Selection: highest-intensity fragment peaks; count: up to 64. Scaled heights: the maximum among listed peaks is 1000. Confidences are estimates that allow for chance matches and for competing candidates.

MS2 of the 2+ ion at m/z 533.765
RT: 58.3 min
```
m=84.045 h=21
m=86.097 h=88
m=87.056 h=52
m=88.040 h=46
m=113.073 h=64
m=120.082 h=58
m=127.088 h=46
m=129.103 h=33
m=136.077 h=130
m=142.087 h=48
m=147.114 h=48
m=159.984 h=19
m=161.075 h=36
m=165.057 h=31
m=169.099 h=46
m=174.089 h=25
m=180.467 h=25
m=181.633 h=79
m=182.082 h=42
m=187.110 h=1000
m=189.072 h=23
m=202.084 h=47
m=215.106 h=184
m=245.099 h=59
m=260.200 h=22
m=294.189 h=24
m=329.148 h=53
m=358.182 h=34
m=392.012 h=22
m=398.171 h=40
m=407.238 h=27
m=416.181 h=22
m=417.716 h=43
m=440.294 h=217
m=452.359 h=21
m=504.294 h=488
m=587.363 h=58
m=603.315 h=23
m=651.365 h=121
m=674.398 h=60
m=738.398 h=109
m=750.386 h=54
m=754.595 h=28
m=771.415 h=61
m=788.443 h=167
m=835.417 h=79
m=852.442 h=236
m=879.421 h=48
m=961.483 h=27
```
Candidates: {"DVNSFPM[Oxidation]LK": 0.99}
Modifications: oxidation on M7; Explained intensity: 79%; Backbone bonds with an ion: 7 of 8; Neutral mass: 1065.515 Da
Annotation: 187.110 a(2), 504.294 y(4), 852.442 y(7), 440.294 y(4)-CH4SO, 215.106 b(2), 788.443 y(7)-CH4SO, 651.365 y(5), 738.398 y(6), 86.097 L/I immonium, 835.417 y(7)-NH3, 674.398 y(6)-CH4SO, 245.099 int(PM[Oxidation]), 120.082 F immonium, 587.363 y(5)-CH4SO, 329.148 b(3), 87.056 N immonium, 147.114 y(1), 202.084 int(NS), 88.040 a(1), 417.716 y(7)-H2O(2+), 398.171 b(4)-H2O, 358.182 int(PM[Oxidation]L), 129.103 y(1)-H2O, 407.238 y(3), 174.089 int(NS-CO), 416.181 b(4), 260.200 y(2)

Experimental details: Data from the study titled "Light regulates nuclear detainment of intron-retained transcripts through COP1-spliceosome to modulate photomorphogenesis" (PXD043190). Origin (species): Arabidopsis thaliana. Recorded for this sample: genotype: DCS2 overexpression (YFP tag); treatment: immunoprecipitation bait DCS2 (YFP tag). Peptides were generated by digestion with trypsin. Measured on Orbitrap Fusion (HCD).